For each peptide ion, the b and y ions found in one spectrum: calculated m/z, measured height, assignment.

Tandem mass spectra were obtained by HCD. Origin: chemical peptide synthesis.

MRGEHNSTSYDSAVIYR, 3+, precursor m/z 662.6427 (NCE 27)
```
173.0888, 2 (b3^2)
175.1190, 15 (y1)
288.1489, 3 (b2)
306.1396, 21 (b5^2)
338.1823, 13 (y2)
363.1610, 100 (b6^2)
406.6770, 83 (b7^2)
451.2664, 33 (y3)
457.2009, 30 (b8^2)
474.2129, 5 (b4)
493.7507, 2 (y8^2)
500.7169, 28 (b9^2)
550.3348, 39 (y4)
582.2485, 9 (b10^2)
611.2719, 47 (b5)
621.3719, 36 (y5)
631.3066, 3 (y11^2)
639.7620, 63 (b11^2)
683.2780, 25 (b12^2)
708.4039, 85 (y6)
718.7966, 19 (b13^2)
725.3148, 18 (b6)
756.8575, 4 (y13^2)
768.3308, 12 (b14^2)
812.3468, 8 (b7)
823.4308, 97 (y7)
824.8729, 3 (b15^2)
906.4045, 3 (b16^2)
913.3945, 8 (b8)
986.4942, 61 (y8)
1000.4265, 6 (b9)
1073.5262, 80 (y9)
1163.4899, 2 (b10)
1174.5739, 33 (y10)
1261.6060, 19 (y11)
1375.6488, 3 (y12)
```

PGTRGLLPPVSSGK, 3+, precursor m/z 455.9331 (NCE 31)
```
147.1128, 10 (y1)
155.0815, 1 (b2)
204.1343, 7 (y2)
206.6188, 1 (b4^2)
235.1295, 1 (b5^2)
239.1370, 1 (y5^2)
256.1292, 1 (b3)
287.6634, 15 (y6^2)
291.1663, 10 (y3)
291.6715, 22 (b6^2)
336.1898, 96 (y7^2)
348.2136, 30 (b7^2)
378.1983, 31 (y4)
396.7400, 32 (b8^2)
412.2303, 3 (b4)
445.2664, 5 (b9^2)
469.2518, 3 (b5)
477.2667, 13 (y5)
494.8005, 1 (b10^2)
538.3166, 1 (b11^2)
574.3195, 100 (y6)
581.8326, 1 (b12^2)
582.3358, 39 (b6)
606.3589, 3 (y12^2)
610.3433, 1 (b13^2)
634.8697, 19 (y13^2)
671.3723, 62 (y7)
695.4199, 89 (b7)
784.4564, 1 (y8)
792.4727, 1 (b8)
897.5404, 1 (y9)
```

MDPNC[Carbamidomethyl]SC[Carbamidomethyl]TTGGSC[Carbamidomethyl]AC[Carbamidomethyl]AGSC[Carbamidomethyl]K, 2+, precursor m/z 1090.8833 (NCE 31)
```
307.1435, 9 (y2)
451.1969, 20 (y4)
522.2341, 23 (y5)
682.2647, 17 (y6)
753.3018, 12 (y7)
913.3325, 20 (y8)
967.8495, 100 (y18^2)
1000.3645, 17 (y9)
1057.3860, 21 (y10)
1114.4075, 51 (y11)
1215.4551, 28 (y12)
1316.5028, 26 (y13)
1476.5334, 27 (y14)
1563.5654, 27 (y15)
1723.5961, 12 (y16)
```

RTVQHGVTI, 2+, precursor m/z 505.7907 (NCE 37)
```
132.1019, 4 (y1)
233.1496, 13 (y2)
243.1452, 1 (b4^2)
311.6746, 54 (b5^2)
340.1854, 100 (b6^2)
357.2245, 3 (b3)
389.7196, 10 (b7^2)
485.2831, 44 (b4)
526.2984, 1 (y5)
622.3420, 11 (b5)
679.3634, 13 (b6)
778.4318, 4 (b7)
```